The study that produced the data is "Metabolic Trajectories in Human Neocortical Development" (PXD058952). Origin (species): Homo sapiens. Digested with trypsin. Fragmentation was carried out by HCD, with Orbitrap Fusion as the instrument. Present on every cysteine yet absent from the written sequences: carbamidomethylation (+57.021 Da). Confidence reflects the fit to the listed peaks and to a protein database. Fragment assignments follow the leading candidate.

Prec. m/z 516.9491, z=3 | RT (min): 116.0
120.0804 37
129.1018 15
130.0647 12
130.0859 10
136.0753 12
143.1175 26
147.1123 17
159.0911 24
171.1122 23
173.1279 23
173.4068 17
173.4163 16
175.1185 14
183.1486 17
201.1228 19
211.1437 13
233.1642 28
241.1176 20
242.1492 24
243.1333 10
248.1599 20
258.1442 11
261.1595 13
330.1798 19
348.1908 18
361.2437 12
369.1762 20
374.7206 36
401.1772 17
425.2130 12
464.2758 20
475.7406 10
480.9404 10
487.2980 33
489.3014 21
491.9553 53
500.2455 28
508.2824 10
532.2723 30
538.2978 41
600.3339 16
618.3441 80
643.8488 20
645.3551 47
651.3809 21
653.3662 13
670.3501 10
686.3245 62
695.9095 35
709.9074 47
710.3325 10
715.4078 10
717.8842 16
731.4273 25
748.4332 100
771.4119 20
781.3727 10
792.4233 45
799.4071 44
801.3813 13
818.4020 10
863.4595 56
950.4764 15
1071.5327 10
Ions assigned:
- y(1), 147.11
- y(2), 248.16
- y(3), 361.24
- y(4), 489.30
- y(5), 618.34
- y(6), 731.43
- b(2), 201.12
- b(3), 348.19
- b(7), 818.40
- y(1)-H2O, 129.10
- y(1)-NH3, 130.09
- y(5)-H2O, 600.33
- y(9)-NH3, 1071.53
- b(3)-H2O, 330.18
- b(7)-NH3, 801.38
- a(2), 173.13
- imm(F), 120.08
Proposed sequence: ISFLENNLEQLTK
ID confidence: 0.99
Monoisotopic mass: 1547.8195 Da | Share of listed intensity explained: 24% | Bonds covered: 8 of 12 | Stretches of unproven order: I1-S2, L4-N7